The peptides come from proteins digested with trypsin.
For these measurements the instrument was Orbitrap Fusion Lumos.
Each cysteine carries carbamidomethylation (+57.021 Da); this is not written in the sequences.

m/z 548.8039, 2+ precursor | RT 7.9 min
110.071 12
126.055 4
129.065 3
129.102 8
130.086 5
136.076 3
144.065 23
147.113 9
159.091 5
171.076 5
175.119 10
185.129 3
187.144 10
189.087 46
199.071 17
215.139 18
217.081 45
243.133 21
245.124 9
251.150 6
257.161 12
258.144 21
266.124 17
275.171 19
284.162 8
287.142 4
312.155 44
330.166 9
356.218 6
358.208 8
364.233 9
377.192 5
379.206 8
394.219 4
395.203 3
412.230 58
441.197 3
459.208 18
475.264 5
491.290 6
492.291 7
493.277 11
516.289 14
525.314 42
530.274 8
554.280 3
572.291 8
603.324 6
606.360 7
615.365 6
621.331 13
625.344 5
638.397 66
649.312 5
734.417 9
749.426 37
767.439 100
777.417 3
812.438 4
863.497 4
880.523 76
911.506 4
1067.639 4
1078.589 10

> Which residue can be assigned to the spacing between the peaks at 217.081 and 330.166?
Observed difference: 113.085. Matching residue: leucine or isoleucine (L/I). Residue mass: 113.084.

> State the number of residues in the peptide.
Its length is 9 residues.

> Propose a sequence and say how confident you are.
DTLELLHQK 0.99

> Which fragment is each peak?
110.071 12 imm(H)
126.055 4 ?
129.065 3 ?
129.102 8 y1-H2O
130.086 5 y1-NH3
136.076 3 ?
144.065 23 ?
147.113 9 y1
159.091 5 ?
171.076 5 ?
175.119 10 ?
185.129 3 ?
187.144 10 TL-CO internal
189.087 46 a2
199.071 17 b2-H2O
215.139 18 TL internal
217.081 45 b2
243.133 21 LE internal
245.124 9 ?
251.150 6 LH internal
257.161 12 y2-H2O
258.144 21 y2-NH3
266.124 17 HQ internal
275.171 19 y2
284.162 8 ?
287.142 4 ?
312.155 44 b3-H2O
330.166 9 b3
356.218 6 LEL internal
358.208 8 ?
364.233 9 LLH internal
377.192 5 ?
379.206 8 LHQ internal
394.219 4 y3-H2O
395.203 3 y3-NH3
412.230 58 y3
441.197 3 b4-H2O
459.208 18 b4
475.264 5 ?
491.290 6 y8(2+)
492.291 7 LLHQ internal
493.277 11 ELLH internal
516.289 14 ?
525.314 42 y4
530.274 8 ?
554.280 3 b5-H2O
572.291 8 b5
603.324 6 ?
606.360 7 ?
615.365 6 ?
621.331 13 ?
625.344 5 ?
638.397 66 y5
649.312 5 ?
734.417 9 ?
749.426 37 y6-H2O
767.439 100 y6
777.417 3 ?
812.438 4 ?
863.497 4 y7-NH3
880.523 76 y7
911.506 4 ?
1067.639 4 ?
1078.589 10 ?

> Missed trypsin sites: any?
No missed cleavages.

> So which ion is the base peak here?
The signal at m/z 767.439 corresponds to y6, namely the last 6 residues (ELLHQK), charge 1+.

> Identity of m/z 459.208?
The ion at m/z 459.208 is b4, corresponding to the first 4 residues (DTLE), charge 1+.